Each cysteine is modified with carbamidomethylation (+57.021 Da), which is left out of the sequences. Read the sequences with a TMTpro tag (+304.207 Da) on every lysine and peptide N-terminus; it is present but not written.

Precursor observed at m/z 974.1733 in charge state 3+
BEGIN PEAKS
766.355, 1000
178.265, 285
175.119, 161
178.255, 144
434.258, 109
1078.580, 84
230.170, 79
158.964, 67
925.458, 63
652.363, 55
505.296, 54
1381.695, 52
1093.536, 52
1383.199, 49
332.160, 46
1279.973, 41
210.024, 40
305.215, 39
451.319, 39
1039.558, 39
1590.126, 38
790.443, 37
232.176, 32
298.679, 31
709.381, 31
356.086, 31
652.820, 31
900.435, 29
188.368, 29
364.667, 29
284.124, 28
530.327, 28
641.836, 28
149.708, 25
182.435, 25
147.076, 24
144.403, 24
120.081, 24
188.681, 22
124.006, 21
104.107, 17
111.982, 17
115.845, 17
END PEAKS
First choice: EAFGSELQNKDVLDPAYMER
Conf.: 90%
Calculated mass: 2919.4934 Da | Precursor error: +1.6 ppm | Bonds covered: 8 of 19 | From protein: Nondiscriminating glutamyl-tRNA synthetase EARS2, mitochondrial (Ears2, Q9CXJ1) | Protein positions: 382-401 | Neutral mass: 2919.498 Da | Residues the ladder does not order: S5-E6, L7-D11, V12-D14, P15-E19
Fragment annotation: 175.12 is y1; 766.36 is y6; 1093.54 is y9; 434.26 is b1; 505.30 is b2; 652.36 is b3; 709.38 is b4; 925.46 is b6; 284.12 is DPA internal; 332.16 is PAY internal; 790.44 is QNKD internal; 120.08 is imm(F); 305.22 is tag ion

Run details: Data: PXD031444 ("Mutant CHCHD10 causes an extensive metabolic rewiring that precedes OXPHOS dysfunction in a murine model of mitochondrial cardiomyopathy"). Organism(s): Mus musculus. Experimental condition: material: heart. Proteins were proteolysed with trypsin. The instrument was Orbitrap Fusion Lumos, and the fragmentation method was HCD.